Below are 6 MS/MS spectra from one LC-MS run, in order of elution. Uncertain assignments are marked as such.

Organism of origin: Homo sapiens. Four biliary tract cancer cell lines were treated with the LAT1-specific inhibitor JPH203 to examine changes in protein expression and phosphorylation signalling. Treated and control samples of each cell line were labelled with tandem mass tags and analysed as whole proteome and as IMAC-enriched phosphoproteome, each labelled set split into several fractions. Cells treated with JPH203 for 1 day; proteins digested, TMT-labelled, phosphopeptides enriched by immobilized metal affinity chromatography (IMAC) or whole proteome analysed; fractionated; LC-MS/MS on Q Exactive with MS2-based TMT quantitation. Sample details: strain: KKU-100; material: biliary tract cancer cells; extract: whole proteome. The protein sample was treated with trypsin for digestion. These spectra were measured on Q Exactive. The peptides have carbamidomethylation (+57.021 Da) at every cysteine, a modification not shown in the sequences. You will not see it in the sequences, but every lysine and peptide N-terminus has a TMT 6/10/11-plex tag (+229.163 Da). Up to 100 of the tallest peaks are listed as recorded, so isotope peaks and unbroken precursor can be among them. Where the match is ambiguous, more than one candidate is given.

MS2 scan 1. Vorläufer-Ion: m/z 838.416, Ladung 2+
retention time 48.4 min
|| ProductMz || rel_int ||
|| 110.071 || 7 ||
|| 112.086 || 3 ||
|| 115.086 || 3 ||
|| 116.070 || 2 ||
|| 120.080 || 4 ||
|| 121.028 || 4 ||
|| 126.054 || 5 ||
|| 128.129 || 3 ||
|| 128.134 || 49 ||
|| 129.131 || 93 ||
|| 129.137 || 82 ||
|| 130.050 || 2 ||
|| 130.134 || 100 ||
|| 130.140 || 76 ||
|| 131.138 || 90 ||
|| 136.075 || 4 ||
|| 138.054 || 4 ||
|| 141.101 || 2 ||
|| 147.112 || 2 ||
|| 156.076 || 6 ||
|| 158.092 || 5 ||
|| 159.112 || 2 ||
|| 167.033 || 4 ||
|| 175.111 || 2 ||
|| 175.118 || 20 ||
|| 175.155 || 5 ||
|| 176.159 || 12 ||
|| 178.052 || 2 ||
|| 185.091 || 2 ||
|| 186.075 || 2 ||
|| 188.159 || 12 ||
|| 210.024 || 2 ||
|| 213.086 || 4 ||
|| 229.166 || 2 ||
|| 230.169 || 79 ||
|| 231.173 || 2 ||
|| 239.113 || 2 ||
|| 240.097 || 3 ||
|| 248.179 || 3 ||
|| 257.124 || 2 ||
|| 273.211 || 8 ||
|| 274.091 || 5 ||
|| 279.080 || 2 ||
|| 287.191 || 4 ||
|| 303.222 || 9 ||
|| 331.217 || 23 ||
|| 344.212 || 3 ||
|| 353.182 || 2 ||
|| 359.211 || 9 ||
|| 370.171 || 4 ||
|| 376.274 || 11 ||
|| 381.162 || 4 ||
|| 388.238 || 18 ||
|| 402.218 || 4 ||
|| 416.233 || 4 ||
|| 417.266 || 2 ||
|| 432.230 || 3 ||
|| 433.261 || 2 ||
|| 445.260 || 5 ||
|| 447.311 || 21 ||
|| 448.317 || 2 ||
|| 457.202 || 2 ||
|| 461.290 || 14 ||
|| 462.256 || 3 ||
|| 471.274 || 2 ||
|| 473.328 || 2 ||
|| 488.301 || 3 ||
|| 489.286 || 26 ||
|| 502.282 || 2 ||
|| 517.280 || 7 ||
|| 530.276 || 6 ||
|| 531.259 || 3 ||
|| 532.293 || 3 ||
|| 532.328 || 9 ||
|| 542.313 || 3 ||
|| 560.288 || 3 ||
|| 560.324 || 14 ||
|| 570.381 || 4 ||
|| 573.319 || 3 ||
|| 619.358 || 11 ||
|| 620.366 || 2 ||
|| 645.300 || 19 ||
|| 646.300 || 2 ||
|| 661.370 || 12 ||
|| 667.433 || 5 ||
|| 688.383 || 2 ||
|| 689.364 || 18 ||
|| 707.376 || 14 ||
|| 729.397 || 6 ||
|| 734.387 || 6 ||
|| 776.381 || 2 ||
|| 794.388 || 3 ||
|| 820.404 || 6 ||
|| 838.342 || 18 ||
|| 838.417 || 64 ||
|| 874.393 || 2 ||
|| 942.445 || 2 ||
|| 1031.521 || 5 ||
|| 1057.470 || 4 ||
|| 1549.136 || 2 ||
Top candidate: EGNN[Deamidated]PAEN[Deamidated]GDAK
Confidence: likely
Could also be: EGN[Deamidated]NPAEN[Deamidated]GDAK [unlikely]
Localization is not certain.
Fragment annotation, assuming the first:
130.134  tag reporter
129.131  tag reporter
131.138  tag reporter
129.137  tag reporter
230.169  intact tag
130.140  tag reporter
128.134  tag reporter
331.217  a1
447.311  y2
645.300  b4
388.238  a2
376.274  y1
619.358  y4
359.211  b1
734.387  y5
530.276  b3
1031.521  y8
1057.470  b8
416.233  b2
128.129  tag reporter
646.300  b4 M+1
231.173  intact tag M+1
502.282  a3
448.317  y2 M+1
620.366  y4 M+1

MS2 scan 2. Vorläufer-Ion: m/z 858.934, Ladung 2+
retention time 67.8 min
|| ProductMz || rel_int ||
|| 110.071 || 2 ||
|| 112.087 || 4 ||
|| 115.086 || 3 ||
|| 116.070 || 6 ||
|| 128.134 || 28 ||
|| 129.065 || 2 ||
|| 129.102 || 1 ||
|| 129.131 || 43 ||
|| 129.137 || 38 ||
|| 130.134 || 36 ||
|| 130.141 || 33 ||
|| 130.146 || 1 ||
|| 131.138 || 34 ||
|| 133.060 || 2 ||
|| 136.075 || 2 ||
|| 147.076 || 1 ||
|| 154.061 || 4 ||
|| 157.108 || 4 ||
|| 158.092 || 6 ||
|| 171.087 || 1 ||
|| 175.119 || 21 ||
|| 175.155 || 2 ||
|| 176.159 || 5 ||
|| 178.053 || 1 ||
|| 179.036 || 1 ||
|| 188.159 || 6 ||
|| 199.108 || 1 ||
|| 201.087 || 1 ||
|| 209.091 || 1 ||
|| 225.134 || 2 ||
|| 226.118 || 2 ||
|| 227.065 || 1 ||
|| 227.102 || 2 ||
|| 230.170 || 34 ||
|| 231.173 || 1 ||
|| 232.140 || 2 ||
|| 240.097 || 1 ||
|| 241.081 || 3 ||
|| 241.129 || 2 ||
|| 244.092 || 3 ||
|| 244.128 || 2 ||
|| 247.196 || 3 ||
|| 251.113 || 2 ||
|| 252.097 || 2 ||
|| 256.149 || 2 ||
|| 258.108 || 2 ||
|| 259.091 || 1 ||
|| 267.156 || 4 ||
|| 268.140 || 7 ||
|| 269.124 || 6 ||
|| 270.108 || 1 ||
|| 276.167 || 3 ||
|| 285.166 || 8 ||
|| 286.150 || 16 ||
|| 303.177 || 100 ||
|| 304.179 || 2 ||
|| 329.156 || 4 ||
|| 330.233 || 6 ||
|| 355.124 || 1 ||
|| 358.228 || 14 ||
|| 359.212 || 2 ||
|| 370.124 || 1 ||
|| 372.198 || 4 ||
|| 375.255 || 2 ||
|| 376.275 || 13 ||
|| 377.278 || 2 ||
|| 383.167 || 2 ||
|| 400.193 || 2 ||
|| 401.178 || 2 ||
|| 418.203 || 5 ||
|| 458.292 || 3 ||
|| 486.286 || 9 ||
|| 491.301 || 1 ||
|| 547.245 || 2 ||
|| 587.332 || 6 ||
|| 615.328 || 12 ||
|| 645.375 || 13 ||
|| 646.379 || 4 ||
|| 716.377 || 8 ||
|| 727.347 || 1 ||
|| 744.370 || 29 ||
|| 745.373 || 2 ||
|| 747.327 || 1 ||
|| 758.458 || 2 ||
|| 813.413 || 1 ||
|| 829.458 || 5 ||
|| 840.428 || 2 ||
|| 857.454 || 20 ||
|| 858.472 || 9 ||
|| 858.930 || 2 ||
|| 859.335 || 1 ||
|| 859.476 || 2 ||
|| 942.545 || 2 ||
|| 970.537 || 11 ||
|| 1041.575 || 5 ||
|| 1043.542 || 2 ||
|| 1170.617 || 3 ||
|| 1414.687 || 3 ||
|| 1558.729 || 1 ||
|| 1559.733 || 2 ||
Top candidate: QQEELLAEEN[Deamidated]QR
Confidence: confident
Fragment annotation:
303.177  y2
129.131  tag reporter
129.137  tag reporter
130.134  tag reporter
131.138  tag reporter
230.170  intact tag
130.141  tag reporter
744.370  b4
128.134  tag reporter
175.119  y1
286.150  y2-NH3
358.228  b1
615.328  b3
970.537  b6
486.286  b2
285.166  y2-H2O
716.377  a4
587.332  a3
330.233  a1
158.092  y1-NH3
418.203  y3
1041.575  b7
112.087  imm. R-NH3
157.108  y1-H2O
1414.687  b10
244.092  internal N[Deamidated]Q
458.292  a2
1170.617  b8
241.081  internal EE-H2O
547.245  y4
942.545  a6
304.179  y2 M+1
840.428  b5-NH3
745.373  b4 M+1
401.178  y3-NH3
858.930  p^2+
258.108  internal QE
400.193  y3-H2O
231.173  intact tag M+1
727.347  b4-NH3
130.146  tag reporter
259.091  internal EE
201.087  internal AE
747.327  y6
240.097  internal QE-H2O

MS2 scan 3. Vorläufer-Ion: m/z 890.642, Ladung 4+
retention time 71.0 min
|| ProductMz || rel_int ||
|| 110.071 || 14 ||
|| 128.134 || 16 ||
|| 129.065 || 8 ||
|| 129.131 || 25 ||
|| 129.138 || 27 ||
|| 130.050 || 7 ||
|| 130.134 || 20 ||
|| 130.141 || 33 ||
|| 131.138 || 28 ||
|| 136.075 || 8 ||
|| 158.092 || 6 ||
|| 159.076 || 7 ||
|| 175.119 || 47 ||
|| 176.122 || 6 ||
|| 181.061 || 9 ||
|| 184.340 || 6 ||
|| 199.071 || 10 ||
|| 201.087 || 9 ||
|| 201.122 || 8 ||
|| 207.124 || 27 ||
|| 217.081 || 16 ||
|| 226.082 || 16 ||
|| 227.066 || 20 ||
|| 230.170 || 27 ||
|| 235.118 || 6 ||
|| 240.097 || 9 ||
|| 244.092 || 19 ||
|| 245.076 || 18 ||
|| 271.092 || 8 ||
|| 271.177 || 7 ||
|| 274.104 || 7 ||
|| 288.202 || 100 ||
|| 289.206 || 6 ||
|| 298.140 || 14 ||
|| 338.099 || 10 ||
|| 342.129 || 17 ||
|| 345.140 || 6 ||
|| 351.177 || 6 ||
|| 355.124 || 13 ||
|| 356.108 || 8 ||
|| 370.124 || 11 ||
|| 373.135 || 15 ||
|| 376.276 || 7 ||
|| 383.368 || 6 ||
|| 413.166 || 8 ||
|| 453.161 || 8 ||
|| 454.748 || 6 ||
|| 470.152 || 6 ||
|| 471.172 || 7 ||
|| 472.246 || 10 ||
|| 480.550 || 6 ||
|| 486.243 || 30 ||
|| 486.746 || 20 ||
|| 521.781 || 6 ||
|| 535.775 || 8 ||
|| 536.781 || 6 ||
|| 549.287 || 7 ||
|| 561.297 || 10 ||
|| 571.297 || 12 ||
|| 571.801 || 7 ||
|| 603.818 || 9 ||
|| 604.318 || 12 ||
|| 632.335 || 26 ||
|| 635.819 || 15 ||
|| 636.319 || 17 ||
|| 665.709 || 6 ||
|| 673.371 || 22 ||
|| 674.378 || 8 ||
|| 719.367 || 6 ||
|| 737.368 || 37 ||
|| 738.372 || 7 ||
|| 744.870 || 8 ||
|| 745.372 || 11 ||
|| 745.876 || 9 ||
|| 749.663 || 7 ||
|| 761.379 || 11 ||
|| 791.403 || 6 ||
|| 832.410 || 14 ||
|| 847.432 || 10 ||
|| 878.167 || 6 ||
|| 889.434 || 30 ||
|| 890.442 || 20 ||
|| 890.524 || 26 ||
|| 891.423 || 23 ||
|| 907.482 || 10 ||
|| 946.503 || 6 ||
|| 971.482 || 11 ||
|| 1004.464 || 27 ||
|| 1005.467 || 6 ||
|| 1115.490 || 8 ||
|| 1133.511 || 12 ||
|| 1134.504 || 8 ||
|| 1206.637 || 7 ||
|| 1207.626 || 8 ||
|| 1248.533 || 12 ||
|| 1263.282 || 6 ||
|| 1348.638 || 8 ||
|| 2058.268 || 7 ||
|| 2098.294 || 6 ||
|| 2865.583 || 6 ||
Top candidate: TAM[Oxidation]STPHVAEPAEN[Deamidated]EQDEQDEN[Deamidated]GAEASADLR
Confidence: likely
Could also be: TAM[Oxidation]STPHVAEPAENEQDEQ[Deamidated]DEN[Deamidated]GAEASADLR [unlikely]; TAM[Oxidation]STPHVAEPAENEQ[Deamidated]DEQDEN[Deamidated]GAEASADLR [unlikely]
Localization is not certain.
Fragment annotation, assuming the first:
288.202  y2
175.119  y1
737.368  b5
130.141  tag reporter
486.243  b7^2+
131.138  tag reporter
230.170  intact tag
1004.464  y10
129.138  tag reporter
207.124  internal PH-CO
632.335  y6
129.131  tag reporter
673.371  b5-CH4SO
486.746  b7^2+ M+1
130.134  tag reporter
227.066  internal EN[Deamidated]-H2O
244.092  internal QD
245.076  internal EN[Deamidated]
636.319  b4
128.134  tag reporter
217.081  internal EN[Deamidated]-CO
635.819  b10^2+
373.135  internal N[Deamidated]EQ
298.140  internal AEP
832.410  y8
110.071  imm. H
355.124  internal N[Deamidated]EQ-H2O
1248.533  y12
571.297  b9^2+
1133.511  y11
971.482  b7
761.379  y7
561.297  y5
907.482  b7-CH4SO
201.087  internal AE
1115.490  y11-H2O
535.775  b8^2+
674.378  b5-CH4SO M+1
413.166  internal PAEN[Deamidated]
129.065  internal GA
274.104  internal SAD
159.076  internal AS
549.287  b3
1206.637  b10-CH4SO
271.177  y2-NH3
738.372  b5 M+1
571.801  b9^2+ M+1
1005.467  y10 M+1
158.092  y1-NH3
289.206  y2 M+1
345.140  internal ASAD
176.122  y1 M+1
719.367  b5-H2O
235.118  internal PH

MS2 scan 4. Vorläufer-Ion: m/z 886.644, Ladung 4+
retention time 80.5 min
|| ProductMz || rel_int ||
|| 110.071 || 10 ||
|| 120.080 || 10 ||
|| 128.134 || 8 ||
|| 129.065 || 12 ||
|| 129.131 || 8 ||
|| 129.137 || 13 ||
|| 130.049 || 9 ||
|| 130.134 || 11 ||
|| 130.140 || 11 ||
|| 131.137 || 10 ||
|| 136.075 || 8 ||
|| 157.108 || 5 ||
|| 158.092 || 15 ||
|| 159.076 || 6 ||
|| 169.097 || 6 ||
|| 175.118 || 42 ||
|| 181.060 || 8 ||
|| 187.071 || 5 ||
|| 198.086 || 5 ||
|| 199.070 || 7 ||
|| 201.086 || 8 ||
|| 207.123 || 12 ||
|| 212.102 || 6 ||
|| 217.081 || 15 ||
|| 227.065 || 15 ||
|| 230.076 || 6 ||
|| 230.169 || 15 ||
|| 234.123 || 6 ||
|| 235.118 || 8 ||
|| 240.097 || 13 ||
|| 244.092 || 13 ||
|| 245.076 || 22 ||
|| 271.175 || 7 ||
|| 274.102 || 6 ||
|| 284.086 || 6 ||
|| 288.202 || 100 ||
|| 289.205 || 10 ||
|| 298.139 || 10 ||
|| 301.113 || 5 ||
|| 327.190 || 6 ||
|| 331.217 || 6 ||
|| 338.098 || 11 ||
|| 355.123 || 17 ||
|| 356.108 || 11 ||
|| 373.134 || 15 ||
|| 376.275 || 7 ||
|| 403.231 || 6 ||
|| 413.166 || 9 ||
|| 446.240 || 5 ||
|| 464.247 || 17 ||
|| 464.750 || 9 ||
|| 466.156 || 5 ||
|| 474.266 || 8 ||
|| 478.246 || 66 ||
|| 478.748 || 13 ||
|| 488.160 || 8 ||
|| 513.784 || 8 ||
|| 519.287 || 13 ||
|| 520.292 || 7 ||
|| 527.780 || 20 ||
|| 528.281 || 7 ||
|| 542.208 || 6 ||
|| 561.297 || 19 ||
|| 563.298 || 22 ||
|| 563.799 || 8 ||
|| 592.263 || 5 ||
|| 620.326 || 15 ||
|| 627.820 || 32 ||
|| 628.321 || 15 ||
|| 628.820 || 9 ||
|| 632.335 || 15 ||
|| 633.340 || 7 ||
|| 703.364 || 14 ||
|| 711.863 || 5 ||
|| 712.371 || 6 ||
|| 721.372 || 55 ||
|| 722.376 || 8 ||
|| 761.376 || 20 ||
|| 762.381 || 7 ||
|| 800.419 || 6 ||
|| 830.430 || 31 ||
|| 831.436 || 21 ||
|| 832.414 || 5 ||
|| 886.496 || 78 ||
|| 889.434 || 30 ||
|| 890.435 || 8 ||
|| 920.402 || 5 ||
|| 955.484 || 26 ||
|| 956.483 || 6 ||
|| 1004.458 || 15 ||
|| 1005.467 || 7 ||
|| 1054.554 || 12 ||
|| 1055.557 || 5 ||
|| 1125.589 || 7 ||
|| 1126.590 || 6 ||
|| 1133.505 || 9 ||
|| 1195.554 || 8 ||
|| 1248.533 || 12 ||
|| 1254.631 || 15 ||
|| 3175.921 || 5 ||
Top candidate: TAMSTPHVAEPAEN[Deamidated]EQDEQDEN[Deamidated]GAEASADLR
Confidence: possible
Could also be: TAMSTPHVAEPAENEQ[Deamidated]DEQDEN[Deamidated]GAEASADLR [unlikely]; TAMSTPHVAEPAENEQDEQ[Deamidated]DEN[Deamidated]GAEASADLR [unlikely]; TAMSTPHVAEPAENEQDEQDEN[Deamidated]GAEASADLR via the M+1 peak [unlikely]
Fragment annotation, assuming the first:
288.202  y2
478.246  b7^2+
721.372  b5
175.118  y1
627.820  b10^2+
889.434  y9
955.484  b7
563.298  b9^2+
245.076  internal EN[Deamidated]
527.780  b8^2+
761.376  y7
561.297  y5
355.123  internal N[Deamidated]EQ-H2O
230.169  intact tag
1004.458  y10
217.081  internal EN[Deamidated]-CO
632.335  y6
1254.631  b10
373.134  internal N[Deamidated]EQ
628.321  b10^2+ M+1
620.326  b4
227.065  internal EN[Deamidated]-H2O
158.092  y1-NH3
703.364  b5-H2O
478.748  b7^2+ M+1
244.092  internal QD
129.137  tag reporter
207.123  internal PH-CO
129.065  internal GA
1248.533  y12
1054.554  b8
130.134  tag reporter
130.140  tag reporter
298.139  internal AEP
110.071  imm. H
131.137  tag reporter
289.205  y2 M+1
628.820  b10^2+ M+2
413.166  internal PAEN[Deamidated]
1133.505  y11
129.131  tag reporter
201.086  internal AE
235.118  internal PH
128.134  tag reporter
474.266  y4
722.376  b5 M+1
890.435  y9 M+1
563.799  b9^2+ M+1
488.160  internal N[Deamidated]EQD
1125.589  b9
528.281  b8^2+ M+1
271.175  y2-NH3
762.381  y7 M+1
633.340  y6 M+1
1005.467  y10 M+1
169.097  internal PA
159.076  internal AS
274.102  internal SAD
1126.590  b9 M+1
331.217  b1
712.371  b12^2+ M+1
403.231  y3
800.419  b6-H2O
956.483  b7 M+1
542.208  internal PAEN[Deamidated]E
832.414  y8
187.071  internal AD
711.863  b12^2+
1055.557  b8 M+1
157.108  y1-H2O

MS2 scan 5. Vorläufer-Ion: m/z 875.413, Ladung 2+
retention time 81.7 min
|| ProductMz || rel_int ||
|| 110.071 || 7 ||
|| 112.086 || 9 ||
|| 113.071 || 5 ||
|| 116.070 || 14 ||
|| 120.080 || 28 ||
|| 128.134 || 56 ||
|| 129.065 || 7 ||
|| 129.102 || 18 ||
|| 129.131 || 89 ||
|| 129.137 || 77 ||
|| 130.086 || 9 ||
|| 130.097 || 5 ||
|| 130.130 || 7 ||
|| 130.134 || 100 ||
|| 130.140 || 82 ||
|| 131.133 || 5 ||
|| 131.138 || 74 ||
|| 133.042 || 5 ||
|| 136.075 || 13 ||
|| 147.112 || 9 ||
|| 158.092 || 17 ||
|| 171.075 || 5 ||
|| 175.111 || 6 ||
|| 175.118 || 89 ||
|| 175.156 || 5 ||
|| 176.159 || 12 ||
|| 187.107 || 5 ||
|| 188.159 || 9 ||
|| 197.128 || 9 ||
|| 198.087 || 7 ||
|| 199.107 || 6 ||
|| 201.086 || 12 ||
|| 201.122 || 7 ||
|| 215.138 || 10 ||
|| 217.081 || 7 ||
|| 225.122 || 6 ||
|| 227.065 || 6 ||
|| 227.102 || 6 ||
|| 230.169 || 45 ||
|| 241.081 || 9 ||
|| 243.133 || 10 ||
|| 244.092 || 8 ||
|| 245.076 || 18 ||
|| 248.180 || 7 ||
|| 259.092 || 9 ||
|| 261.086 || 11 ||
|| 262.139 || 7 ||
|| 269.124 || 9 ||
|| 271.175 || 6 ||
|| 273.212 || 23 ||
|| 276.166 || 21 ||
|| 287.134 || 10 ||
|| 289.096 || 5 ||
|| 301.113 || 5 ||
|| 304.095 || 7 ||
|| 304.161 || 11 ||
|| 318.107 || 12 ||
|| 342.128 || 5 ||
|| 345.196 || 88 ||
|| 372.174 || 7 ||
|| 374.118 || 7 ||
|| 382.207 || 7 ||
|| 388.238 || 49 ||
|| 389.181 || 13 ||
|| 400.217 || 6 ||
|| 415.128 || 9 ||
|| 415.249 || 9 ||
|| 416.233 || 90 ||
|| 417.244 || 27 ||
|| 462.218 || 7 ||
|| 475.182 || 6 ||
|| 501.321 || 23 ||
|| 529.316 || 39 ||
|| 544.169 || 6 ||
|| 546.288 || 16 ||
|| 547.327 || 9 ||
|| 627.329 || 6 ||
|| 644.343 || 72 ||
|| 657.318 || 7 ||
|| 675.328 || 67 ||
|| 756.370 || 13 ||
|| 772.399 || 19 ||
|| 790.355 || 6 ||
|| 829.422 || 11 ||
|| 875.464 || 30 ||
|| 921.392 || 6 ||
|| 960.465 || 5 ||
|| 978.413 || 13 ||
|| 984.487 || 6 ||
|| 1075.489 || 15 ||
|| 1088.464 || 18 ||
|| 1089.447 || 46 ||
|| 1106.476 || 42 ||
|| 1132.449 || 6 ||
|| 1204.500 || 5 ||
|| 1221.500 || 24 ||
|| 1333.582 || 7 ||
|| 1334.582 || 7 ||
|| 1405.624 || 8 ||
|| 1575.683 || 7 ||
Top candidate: DAIN[Deamidated]QGMDEELER
Confidence: confident
Fragment annotation:
130.134  tag reporter
416.233  b2
129.131  tag reporter
175.118  y1
345.196  b1
130.140  tag reporter
129.137  tag reporter
131.138  tag reporter
644.343  b4
675.328  y5
128.134  tag reporter
388.238  a2
1089.447  y9-NH3
230.169  intact tag
1106.476  y9
529.316  b3
417.244  y3
1221.500  y10
501.321  a3
772.399  b5
245.076  internal DE
1088.464  y9-H2O
158.092  y1-NH3
546.288  y4
1075.489  b8
978.413  y8
829.422  b6
304.161  y2
287.134  y2-NH3
243.133  internal EL
215.138  internal EL-CO
241.081  internal EE-H2O
259.092  internal EE
112.086  imm. R-NH3
244.092  internal N[Deamidated]Q
1405.624  y12
372.174  internal EEL
1333.582  b10
374.118  internal DEE
304.095  internal GMD
1334.582  b10 M+1
130.130  tag reporter
657.318  y5-H2O
217.081  internal DE-CO
400.217  y3-NH3
227.065  internal DE-H2O
225.122  internal EL-H2O
790.355  y6
921.392  y7
301.113  internal N[Deamidated]QG
131.133  tag reporter
960.465  b7

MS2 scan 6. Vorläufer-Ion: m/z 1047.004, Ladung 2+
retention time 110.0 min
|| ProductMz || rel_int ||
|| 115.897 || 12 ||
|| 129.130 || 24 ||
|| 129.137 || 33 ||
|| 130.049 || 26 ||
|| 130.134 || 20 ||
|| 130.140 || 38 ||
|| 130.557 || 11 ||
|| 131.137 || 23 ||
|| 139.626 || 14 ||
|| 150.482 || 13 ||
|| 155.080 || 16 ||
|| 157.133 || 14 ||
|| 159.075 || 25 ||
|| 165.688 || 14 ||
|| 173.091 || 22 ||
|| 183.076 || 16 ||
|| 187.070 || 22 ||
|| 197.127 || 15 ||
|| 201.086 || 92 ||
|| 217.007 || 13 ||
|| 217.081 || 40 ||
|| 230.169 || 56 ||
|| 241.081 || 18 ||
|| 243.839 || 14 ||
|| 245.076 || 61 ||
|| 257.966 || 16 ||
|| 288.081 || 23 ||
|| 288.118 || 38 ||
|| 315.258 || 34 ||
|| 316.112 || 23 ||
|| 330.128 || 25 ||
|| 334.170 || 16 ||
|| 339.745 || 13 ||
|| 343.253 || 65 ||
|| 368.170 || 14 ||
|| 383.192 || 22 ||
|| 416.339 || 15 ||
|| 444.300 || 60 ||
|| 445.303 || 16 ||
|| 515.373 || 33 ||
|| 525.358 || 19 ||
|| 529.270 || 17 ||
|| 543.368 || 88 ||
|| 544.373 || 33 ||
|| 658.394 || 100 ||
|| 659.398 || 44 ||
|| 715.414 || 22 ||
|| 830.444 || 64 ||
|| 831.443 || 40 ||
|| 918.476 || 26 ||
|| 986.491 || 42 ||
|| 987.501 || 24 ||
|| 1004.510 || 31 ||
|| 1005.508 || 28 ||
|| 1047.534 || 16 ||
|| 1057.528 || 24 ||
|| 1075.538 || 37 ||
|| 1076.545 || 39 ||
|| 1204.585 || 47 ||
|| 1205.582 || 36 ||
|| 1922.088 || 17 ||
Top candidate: ITVN[Deamidated]GDSSAEAEELAN[Deamidated]EI
Confidence: probable
Could also be: ITVN[Deamidated]GDSSAEAEELANEI via the M+1 peak [unlikely]
Either deamidation, or the instrument picked a heavier isotope.
Fragment annotation, assuming the first:
658.394  b4
201.086  internal AE
543.368  b3
343.253  b1
830.444  b6
245.076  internal N[Deamidated]E
444.300  b2
230.169  intact tag
1204.585  b10
659.398  b4 M+1
986.491  b8-H2O
831.443  b6 M+1
217.081  internal N[Deamidated]E-CO
1076.545  b9 M+1
288.118  internal SAE
130.140  tag reporter
1075.538  b9
1205.582  b10 M+1
315.258  a1
129.137  tag reporter
544.373  b3 M+1
515.373  a3
1004.510  b8
1005.508  b8 M+1
159.075  internal SA
330.128  internal EAE
1057.528  b9-H2O
129.130  tag reporter
987.501  b8-H2O M+1
316.112  internal AN[Deamidated]E
288.081  internal N[Deamidated]GD
131.137  tag reporter
187.070  internal AN[Deamidated]
173.091  internal AE-CO
715.414  b5
130.134  tag reporter
525.358  b3-H2O
445.303  b2 M+1
183.076  internal AE-H2O